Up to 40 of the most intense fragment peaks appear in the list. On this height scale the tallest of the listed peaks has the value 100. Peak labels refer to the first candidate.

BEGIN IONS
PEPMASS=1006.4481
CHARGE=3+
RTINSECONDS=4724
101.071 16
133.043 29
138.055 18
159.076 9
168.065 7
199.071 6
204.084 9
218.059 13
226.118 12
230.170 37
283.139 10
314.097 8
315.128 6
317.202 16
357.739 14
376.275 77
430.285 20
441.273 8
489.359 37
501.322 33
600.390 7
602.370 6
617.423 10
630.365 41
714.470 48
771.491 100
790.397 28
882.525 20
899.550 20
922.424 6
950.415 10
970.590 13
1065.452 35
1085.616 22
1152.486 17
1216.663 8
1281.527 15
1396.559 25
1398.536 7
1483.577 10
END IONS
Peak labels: 376.275 (y1); 489.359 (y2); 617.423 (y3); 714.470 (y4); 357.739 (y4²⁺); 771.491 (y5); 899.550 (y6); 970.590 (y7); 1085.616 (y8); 1216.663 (y9); 317.202 (b1); 430.285 (b2); 501.322 (b3); 630.365 (b4); 790.397 (b5); 1065.452 (b7); 1152.486 (b8); 1281.527 (b9); 1396.559 (b10); 1483.577 (b11); 600.390 (y3-NH3); 882.525 (y6-NH3); 602.370 (a4); 159.076 (internal TG); 218.059 (internal GC[Carbamidomethyl]); 226.118 (internal PQ); 283.139 (internal QGP); 315.128 (internal N[Deamidated]AQ); 101.071 (imm(Q)); 133.043 (imm(C(cam))); 230.170 (intact tag)
Suggested sequence: [TMT6plex]-SLAEC[Carbamidomethyl]C[Carbamidomethyl]DSEDSTGC[Carbamidomethyl]MN[Deamidated]AQGPQLK[TMT6plex]
Conf.: confident
Formula: C114[13C]8H199N31[15N]2O47S4
Theoretical neutral mass: 3016.3288 Da
Error: -2.1 ppm
Backbone bonds with an ion: 19 of 22
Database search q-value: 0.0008
Protein match: Vitamin D-binding protein (GC, A0A8P0TJY2)
Protein's organism: Canis lupus
Measured neutral mass: 3016.322 Da

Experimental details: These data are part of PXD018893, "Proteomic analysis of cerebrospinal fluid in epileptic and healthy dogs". The sample originates from Canis lupus familiaris. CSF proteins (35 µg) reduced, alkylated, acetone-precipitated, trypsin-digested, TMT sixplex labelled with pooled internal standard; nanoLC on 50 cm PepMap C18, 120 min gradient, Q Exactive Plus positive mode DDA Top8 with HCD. The sample: material: cerebrospinal fluid. For digestion, trypsin was used. The mass spectrometer was Q Exactive Plus.